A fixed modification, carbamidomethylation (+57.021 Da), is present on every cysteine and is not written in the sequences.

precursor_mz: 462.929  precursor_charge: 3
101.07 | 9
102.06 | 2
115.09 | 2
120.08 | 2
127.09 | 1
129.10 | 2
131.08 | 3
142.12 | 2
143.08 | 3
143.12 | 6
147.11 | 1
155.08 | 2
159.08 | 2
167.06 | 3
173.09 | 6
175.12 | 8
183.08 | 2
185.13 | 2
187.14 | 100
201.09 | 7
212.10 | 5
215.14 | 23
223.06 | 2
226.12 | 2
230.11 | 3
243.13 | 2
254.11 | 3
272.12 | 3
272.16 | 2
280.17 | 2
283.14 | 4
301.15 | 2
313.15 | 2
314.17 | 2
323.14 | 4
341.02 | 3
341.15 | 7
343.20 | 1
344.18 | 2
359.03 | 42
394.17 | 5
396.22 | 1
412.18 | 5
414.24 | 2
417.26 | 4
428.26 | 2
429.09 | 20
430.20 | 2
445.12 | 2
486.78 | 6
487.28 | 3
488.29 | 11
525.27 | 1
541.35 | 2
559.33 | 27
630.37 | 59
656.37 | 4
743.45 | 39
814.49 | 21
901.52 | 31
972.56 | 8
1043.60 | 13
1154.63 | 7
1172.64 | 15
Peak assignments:
102.06,imm E
115.09,internal AA-CO
131.08,internal AS-CO
143.08,internal AA
159.08,internal AS
173.09,internal EA-CO
175.12,y1
183.08,internal EA-H2O
185.13,internal AL
187.14,a2
201.09,internal EA
212.10,internal AAS-H2O
215.14,b2
230.11,internal AAS
243.13,internal LE
254.11,internal EAA-H2O
272.12,internal EAA
272.16,internal SAL
280.17,y5++
301.15,internal AASA
314.17,internal LEA
343.20,internal ASAL
344.18,b3
417.26,y3
486.78,y10++
488.29,y4
559.33,y5
630.37,y6
743.45,y7
814.49,y8
901.52,y9
972.56,y10
1043.60,y11
1154.63,y12-H2O
1172.64,y12
Match: TLEAASALAAANKR, very high, 99%
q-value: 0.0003
Protein's organism: Enterobacter cloacae
Precursor neutral mass: 1385.765 Da
Residues whose order the peaks leave open: T1-L2, N12-K13

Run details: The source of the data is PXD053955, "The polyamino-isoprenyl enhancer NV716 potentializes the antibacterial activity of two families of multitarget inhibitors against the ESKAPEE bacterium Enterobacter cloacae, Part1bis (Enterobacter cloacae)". The material is from Enterobacter cloacae. Recorded for this sample: strain: ATCC 23355; material: cell lysate; extract: streptavidin enrichment of click-labelled proteins. Peptides were generated by digestion with trypsin. What were the spectra measured on? Q Exactive Plus. Processing: isotope clusters collapsed and converted to charge 1; other peaks left as measured.